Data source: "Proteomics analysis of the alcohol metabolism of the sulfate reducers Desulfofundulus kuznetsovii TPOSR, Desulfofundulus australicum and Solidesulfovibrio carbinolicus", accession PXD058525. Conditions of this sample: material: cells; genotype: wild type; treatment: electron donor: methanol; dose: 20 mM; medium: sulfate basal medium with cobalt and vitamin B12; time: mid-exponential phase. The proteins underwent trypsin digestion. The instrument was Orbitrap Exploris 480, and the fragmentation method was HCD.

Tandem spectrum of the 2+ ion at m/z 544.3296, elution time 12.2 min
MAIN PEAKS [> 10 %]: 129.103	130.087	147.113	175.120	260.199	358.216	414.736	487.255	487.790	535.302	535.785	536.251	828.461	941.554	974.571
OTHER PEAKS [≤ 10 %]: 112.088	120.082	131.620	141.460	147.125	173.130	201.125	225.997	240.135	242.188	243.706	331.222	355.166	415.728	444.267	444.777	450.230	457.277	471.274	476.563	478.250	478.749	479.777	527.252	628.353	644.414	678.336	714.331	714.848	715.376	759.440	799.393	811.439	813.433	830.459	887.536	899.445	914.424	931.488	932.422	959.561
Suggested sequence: LSKDRLDIK (0.99)
Modified residues: none; Molecular formula: C47H86N14O15; Calculated mass: 1086.6397 Da; Error: +4.5 ppm; Intensity explained: 55%; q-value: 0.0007; Neutral mass: 1086.645 Da
Matched peaks:
m/z 147.113: y1 +K
m/z 260.199: y2 +I
m/z 644.414: y5 +RLD
m/z 759.440: y6 +D
m/z 887.536: y7 +K
m/z 444.267: y7(2+)
m/z 974.571: y8 +S
m/z 487.790: y8(2+)
m/z 201.125: b2 +LS
m/z 828.461: b7
m/z 414.736: b7(2+)
m/z 941.554: b8 +I
m/z 471.274: b8(2+)
m/z 129.103: y1-18
m/z 130.087: y1-17
m/z 242.188: y2-18
m/z 811.439: b7-17
m/z 173.130: a2
m/z 112.088: immonium R-17